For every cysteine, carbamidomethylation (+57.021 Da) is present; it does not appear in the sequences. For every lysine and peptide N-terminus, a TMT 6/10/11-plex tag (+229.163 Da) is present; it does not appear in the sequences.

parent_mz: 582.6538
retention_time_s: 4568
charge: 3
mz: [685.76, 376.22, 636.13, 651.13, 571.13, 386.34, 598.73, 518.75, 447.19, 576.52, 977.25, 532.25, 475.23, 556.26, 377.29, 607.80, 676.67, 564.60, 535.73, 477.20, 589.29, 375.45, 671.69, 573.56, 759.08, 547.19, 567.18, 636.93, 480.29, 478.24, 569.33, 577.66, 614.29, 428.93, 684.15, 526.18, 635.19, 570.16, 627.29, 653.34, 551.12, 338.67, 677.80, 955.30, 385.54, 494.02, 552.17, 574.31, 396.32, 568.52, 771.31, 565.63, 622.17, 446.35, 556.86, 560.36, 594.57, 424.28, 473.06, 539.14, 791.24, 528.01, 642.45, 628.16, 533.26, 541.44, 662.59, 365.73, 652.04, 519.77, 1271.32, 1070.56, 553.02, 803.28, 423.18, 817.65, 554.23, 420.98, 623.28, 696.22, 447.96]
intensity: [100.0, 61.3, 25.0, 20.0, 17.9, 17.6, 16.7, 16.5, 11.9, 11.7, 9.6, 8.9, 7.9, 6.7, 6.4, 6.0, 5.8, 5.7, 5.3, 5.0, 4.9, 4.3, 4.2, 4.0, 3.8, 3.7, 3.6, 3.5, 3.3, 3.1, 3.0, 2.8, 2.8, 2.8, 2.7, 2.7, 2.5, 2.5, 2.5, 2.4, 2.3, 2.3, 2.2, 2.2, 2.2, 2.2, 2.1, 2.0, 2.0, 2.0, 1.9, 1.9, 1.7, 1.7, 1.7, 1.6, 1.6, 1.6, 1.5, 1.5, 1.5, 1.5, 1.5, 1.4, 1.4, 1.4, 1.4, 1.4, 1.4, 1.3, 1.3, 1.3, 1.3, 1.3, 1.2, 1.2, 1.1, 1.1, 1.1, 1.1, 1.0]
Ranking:
#1 LDWDPVDSGGVK (very strong)
Mods: only the fixed ones | Formula: C73[13C]8H126N16[15N]2O24 | Explained intensity: 48% | Backbone bonds with an ion: 6 of 11 | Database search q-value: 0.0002 | Protein: Uncharacterized protein C6orf47 homolog (D17h6s53e, Q9Z1R4) | Stretches of unproven order: L1-V6
Interpreted peaks:
| m/z | ion |
|---|---|
| 338.67 | y5^2 |
| 376.22 | y1 |
| 377.29 | y1 M+1 |
| 396.32 | y6^2 |
| 475.23 | y2 |
| 532.25 | y3 |
| 533.26 | y3 M+1 |
| 535.73 | b7^2 |
| 576.52 | parent-H2O^3 |
| 589.29 | y4 |
| 598.73 | b9-H2O^2 |
| 607.80 | b9^2 |
| 685.76 | b11^2 |
| 955.30 | b6 |

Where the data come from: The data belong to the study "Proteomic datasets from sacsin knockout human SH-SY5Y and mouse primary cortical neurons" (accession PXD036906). Sample species: Mus musculus. The proteins were cleaved with trypsin. The method of fragmentation was CID. Fragment m/z values are accurate only to about 0.5.